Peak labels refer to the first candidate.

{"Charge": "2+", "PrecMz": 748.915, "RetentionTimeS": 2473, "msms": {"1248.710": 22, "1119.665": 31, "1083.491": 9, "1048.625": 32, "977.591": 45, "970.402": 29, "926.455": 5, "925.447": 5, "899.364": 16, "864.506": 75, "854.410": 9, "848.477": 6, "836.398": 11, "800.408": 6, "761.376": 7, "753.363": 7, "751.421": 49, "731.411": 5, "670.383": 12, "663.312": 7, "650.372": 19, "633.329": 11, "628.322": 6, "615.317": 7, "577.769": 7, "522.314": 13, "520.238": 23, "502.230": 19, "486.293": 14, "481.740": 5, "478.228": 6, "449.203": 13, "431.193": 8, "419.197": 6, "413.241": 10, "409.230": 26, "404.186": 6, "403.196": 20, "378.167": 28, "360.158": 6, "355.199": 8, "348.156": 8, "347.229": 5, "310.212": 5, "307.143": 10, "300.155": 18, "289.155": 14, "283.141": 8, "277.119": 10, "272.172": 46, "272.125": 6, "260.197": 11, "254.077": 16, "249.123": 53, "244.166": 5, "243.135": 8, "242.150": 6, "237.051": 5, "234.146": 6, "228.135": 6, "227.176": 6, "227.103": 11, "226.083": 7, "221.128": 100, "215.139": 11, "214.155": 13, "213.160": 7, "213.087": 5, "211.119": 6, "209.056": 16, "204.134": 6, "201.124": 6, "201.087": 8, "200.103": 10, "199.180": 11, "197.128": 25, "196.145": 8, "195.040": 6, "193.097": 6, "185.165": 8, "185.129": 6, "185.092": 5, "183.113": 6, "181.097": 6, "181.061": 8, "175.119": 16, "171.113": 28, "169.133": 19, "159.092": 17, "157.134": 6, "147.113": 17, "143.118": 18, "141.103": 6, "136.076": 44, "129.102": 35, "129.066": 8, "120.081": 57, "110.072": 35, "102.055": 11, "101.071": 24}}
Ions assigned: 175.119: y1, 272.172: y2, 409.230: y3, 522.314: y4, 650.372: y5, 751.421: y6, 864.506: y7, 977.591: y8, 1048.625: y9, 1119.665: y10, 1248.710: y11, 249.123: b2, 378.167: b3, 449.203: b4, 520.238: b5, 633.329: b6, 360.158: b3-18, 431.193: b4-18, 502.230: b5-18, 615.317: b6-18, 221.128: a2, 157.134: int AI-28, 185.129: int AI, 197.128: int LT-18, 199.180: int IL-28, 201.087: int EA, 214.155: int QL-28, 215.139: int LT, 227.176: int IL, 242.150: int QL, 272.125: int EAA, 277.119: int FE, 348.156: int FEA, 101.071: imm. Q, 102.055: imm. E, 110.072: imm. H, 120.081: imm. F
Candidate peptides:
1) TFEAAILTQLHPR - firm
Modifications: none
Molecular formula: C68H109N19O19
From protein: Exosome complex component RRP41 (EXOSC4, Q9NPD3)
Protein's organism: Homo sapiens
Residues the ladder does not order: T1-F2

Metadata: Sample from Homo sapiens. Conditions of this sample: run type: fraction series; strain: MHCC97H; material: cells; health: hepatocellular carcinoma; method: Q Exactive, data-dependent LC-MS/MS. MS2 fragmentation method: HCD.